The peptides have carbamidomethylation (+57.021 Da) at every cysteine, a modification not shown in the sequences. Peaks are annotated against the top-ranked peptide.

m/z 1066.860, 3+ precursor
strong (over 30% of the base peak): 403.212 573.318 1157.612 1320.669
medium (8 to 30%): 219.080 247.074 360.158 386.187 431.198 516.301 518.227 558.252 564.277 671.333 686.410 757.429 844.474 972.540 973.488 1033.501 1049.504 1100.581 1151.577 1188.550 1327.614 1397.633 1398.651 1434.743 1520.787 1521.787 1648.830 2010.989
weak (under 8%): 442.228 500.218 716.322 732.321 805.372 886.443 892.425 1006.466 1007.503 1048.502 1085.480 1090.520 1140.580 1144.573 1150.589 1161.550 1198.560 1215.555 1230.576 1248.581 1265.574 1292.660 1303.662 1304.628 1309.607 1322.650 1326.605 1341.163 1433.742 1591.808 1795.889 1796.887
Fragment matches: y3 +PMR (403.212), y4 +L (516.301), y5 +G (573.318), y6 +L (686.410), y7 +A (757.429), y8 +S (844.474), y9 +Q (972.540), y10 +Q (1100.581), y11 +G (1157.612), y12 +Y (1320.669), y13 +L (1433.742), y14 +S (1520.787), y15 +A (1591.808), y16 +G (1648.830), y17 +F (1795.889), y19 +SQ (2010.989), y25²⁺ (1292.660), y26²⁺ +P (1341.163), b2 +DM (247.074), b3 +L (360.158), b4 +A (431.198), b5 +S (518.227), b12 (1188.550), y3-NH3 (386.187), y11-NH3 (1140.580), y12-NH3 (1303.662), b5-H2O (500.218), a2 (219.080), internal PSTSGQ (558.252), y13 13C (1434.743), y14 13C (1521.787), y17 13C (1796.887)
Peptide: DMLASPSTSGQLSQFGASLYGQQSALGLPMR [confident, 99%]
PTMs: none | Monoisotopic mass: 3197.5485 Da | Backbone bonds with an ion: 21 of 30 | Measured neutral mass: 3197.558 Da | Order taken from the database: D1-M2, S7-L12, S13-Q14, P29-R31

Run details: organism=Homo sapiens. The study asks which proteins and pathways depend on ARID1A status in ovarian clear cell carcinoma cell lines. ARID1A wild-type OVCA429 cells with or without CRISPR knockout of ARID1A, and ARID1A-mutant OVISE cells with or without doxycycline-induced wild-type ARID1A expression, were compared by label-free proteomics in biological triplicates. Experimental condition: strain: OVISE; material: cultured cells; genotype: ARID1A mutant with tet-inducible wild-type ARID1A; treatment: vehicle (DMSO); time: 96 h; medium: RPMI 1640 with 10% fetal calf serum. The sample was digested using trypsin. Precursors were fragmented using HCD.